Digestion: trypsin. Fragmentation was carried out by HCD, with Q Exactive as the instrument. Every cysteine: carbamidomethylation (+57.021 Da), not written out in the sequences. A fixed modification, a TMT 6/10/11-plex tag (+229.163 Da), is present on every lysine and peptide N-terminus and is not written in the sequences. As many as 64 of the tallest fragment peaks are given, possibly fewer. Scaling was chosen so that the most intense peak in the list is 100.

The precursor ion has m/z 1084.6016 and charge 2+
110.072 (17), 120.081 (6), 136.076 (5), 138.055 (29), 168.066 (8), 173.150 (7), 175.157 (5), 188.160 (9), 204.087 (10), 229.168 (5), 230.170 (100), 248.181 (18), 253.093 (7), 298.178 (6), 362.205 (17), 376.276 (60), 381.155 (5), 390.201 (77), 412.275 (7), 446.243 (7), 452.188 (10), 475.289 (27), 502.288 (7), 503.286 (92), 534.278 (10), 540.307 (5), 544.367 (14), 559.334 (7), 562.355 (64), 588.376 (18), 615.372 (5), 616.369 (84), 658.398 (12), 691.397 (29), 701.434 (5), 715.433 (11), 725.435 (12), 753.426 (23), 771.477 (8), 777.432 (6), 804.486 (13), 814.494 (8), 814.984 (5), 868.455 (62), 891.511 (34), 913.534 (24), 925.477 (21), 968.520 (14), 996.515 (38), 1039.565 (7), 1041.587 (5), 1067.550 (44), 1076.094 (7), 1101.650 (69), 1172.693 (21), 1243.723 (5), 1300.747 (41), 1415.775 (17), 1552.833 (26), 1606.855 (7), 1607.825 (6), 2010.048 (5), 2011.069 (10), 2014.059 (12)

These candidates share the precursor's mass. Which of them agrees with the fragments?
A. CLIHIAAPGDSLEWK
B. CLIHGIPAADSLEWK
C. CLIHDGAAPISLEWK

Choose C, CLIHDGAAPISLEWK.

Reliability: 99%
Ions assigned: 110.072 -> imm(H) | 230.170 -> tag ion | 253.093 -> int(HD) | 298.178 -> int(PIS) | 362.205 -> a1 | 376.276 -> y1 | 381.155 -> int(HDGA) | 390.201 -> b1 | 475.289 -> a2 | 503.286 -> b2 | 534.278 -> b8++ | 540.307 -> int(PISLE) | 562.355 -> y2 | 588.376 -> a3 | 616.369 -> b3 | 691.397 -> y3 | 725.435 -> a4 | 753.426 -> b4 | 804.486 -> y4 | 868.455 -> b5 | 891.511 -> y5 | 925.477 -> b6 | 968.520 -> a7 | 996.515 -> b7 | 1067.550 -> b8 | 1076.094 -> parent-NH3++ | 1101.650 -> y7 | 1172.693 -> y8 | 1243.723 -> y9 | 1300.747 -> y10 | 1415.775 -> y11 | 1552.833 -> y12 | 1606.855 -> b13